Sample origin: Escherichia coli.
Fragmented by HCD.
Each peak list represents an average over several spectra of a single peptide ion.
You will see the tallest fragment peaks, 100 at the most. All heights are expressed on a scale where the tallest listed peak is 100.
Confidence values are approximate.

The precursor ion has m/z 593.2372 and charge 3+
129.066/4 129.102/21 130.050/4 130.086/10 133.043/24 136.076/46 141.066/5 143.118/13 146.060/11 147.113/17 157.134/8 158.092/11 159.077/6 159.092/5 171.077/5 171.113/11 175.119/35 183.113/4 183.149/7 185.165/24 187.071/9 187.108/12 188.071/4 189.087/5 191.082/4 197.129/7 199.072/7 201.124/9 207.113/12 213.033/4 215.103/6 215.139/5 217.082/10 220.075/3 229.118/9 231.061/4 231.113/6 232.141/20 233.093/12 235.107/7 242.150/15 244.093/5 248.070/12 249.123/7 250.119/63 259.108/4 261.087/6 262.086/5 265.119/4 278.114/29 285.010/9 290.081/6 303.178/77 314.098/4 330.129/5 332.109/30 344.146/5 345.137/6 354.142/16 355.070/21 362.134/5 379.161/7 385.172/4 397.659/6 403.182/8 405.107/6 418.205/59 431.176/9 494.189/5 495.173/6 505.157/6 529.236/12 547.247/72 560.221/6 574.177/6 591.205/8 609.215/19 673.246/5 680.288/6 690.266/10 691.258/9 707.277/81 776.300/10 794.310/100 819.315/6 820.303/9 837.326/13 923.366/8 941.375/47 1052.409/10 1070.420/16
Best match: NYTDDVEFSC[Carbamidomethyl]EDAGR
Chance of being right: 99%
Elemental formula: C72H104N20O31S | Monoisotopic mass: 1776.6897 Da | Share of listed intensity explained: 79% | Taxon: Escherichia coli
Ion assignments: 794.31: y7; 707.28: y6; 303.18: y3; 547.25: y5; 250.12: a2; 418.21: y4; 941.38: y8; 136.08: immonium Y; 175.12: y1; 332.11: internal TDD; 278.11: b2; 133.04: immonium C(cam); 232.14: y2; 609.22: b5; 1070.42: y9; 354.14: y6 2+; 837.33: b7; 529.24: y5-H2O; 187.11: internal DV-CO; 207.11: internal FS-CO; 248.07: internal SC[Carbamidomethyl]; 158.09: y1-NH3; 690.27: b6-H2O; 776.30: y7-H2O; 217.08: internal TD; 1052.41: y9-H2O; 187.07: internal DA; 820.30: b7-NH3; 691.26: b6-NH3; 229.12: internal VE; 201.12: internal VE-CO; 431.18: internal TDDV; 923.37: y8-H2O; 591.21: b5-H2O; 235.11: internal FS; 379.16: b3; 199.07: internal TD-H2O; 261.09: b2-NH3; 819.32: b7-H2O; 405.11: internal C[Carbamidomethyl]ED; 397.66: y7 2+; 495.17: internal YTDD; 290.08: internal C[Carbamidomethyl]E; 345.14: y6-H2O 2+; 159.08: internal DA-CO; 215.10: internal DV; 362.13: b3-NH3; 262.09: internal C[Carbamidomethyl]E-CO; 330.13: internal DDV; 244.09: internal DAG; 344.15: internal DVE; 189.09: internal TD-CO; 494.19: b4; 314.10: internal TDD-H2O; 129.07: internal AG; 231.06: internal DD; 265.12: y5-H2O 2+; 220.08: internal SC[Carbamidomethyl]-CO